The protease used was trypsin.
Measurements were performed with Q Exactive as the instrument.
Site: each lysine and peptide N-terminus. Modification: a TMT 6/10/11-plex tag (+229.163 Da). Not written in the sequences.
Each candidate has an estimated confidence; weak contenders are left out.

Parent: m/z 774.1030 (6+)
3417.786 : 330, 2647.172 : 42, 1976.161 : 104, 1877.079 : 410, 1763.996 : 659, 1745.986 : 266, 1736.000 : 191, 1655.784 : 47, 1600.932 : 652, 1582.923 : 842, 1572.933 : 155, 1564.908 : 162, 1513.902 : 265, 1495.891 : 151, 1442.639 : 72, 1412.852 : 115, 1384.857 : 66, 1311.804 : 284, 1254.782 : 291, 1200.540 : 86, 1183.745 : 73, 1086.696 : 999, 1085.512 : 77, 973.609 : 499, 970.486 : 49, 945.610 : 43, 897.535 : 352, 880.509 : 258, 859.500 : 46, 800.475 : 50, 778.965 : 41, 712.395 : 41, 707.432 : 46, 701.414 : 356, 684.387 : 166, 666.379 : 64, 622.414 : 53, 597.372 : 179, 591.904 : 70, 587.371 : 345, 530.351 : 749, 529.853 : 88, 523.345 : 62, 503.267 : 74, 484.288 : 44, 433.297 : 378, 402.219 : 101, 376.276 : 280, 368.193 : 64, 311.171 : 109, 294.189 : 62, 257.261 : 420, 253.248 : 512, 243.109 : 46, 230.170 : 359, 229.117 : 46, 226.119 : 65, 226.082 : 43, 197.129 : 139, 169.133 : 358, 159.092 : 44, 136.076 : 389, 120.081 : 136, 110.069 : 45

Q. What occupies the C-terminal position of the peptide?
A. K, lysine.

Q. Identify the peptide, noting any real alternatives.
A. GDTIKLPAGTTSYLVNQDDEEDLRLVDLVIPVNGPGK
How sure: probable

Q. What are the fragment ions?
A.
376.276 → y1
433.297 → y2
530.351 → y3
587.371 → y4
294.189 → y4++
701.414 → y5
897.535 → y7
402.219 → b2
503.267 → b3
973.609 → b5
1086.696 → b6
1183.745 → b7
1254.782 → b8
1311.804 → b9
1412.852 → b10
1513.902 → b11
1600.932 → b12
1763.996 → b13
1877.079 → b14
1976.161 → b15
3417.786 → b27
684.387 → y5-NH3
880.509 → y7-NH3
1495.891 → b11-H2O
1582.923 → b12-H2O
1745.986 → b13-H2O
945.610 → a5
1384.857 → a10
1572.933 → a12
1736.000 → a13
169.133 → internal PV-CO
197.129 → internal PV
226.119 → internal PAG
229.117 → internal DL
243.109 → internal NQ
311.171 → internal PVN
368.193 → internal PVNG
484.288 → internal RLVD
136.076 → imm(Y)
230.170 → intact tag

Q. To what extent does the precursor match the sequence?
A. +8.2 ppm, based on a calculated m/z of 774.0967.

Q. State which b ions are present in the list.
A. b2, b3, b5, b6, b7, b8, b9, b10, b11, b12, b13, b14, b15 and b27.

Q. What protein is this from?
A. Convicilin (CVCB, P13919, Pisum sativum), residues 289 to 325; number of other genes with the same peptide: 2.

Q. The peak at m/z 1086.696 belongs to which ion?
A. m/z 1086.696 corresponds to b6, i.e. the first 6 residues (GDTIKL), charge 1+.